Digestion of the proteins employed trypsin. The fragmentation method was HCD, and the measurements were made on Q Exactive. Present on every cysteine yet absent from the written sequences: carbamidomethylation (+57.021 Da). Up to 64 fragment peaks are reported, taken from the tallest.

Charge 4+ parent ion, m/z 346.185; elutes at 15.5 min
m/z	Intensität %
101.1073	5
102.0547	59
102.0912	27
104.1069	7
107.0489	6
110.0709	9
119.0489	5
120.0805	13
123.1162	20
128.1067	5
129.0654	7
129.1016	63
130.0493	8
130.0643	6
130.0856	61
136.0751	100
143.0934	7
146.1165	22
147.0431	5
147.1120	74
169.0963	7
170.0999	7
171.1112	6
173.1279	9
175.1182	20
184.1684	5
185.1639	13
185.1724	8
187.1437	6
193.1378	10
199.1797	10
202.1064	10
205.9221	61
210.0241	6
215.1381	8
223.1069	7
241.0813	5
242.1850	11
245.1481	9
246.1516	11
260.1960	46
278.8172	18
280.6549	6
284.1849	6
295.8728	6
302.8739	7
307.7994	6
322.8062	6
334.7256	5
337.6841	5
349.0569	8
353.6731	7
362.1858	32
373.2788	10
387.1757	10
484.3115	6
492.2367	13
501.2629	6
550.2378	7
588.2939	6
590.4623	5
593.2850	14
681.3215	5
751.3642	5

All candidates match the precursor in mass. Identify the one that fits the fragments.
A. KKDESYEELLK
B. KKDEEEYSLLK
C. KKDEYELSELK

Select A (KKDESYEELLK). A count of matched b and y ions gives 8 for A, 6 for B and 4 for C.

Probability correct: 99%
Peak labels: y1 at 147.1120, y2 at 260.1960, y3 at 373.2788, y3^2+ at 187.1437, b2^2+ at 129.1016, b4 at 501.2629, b5 at 588.2939, b6 at 751.3642, y1-17 at 130.0856, y2-18 at 242.1850, y4-18 at 484.3115, a1 at 101.1073, immonium E at 102.0547, immonium Y at 136.0751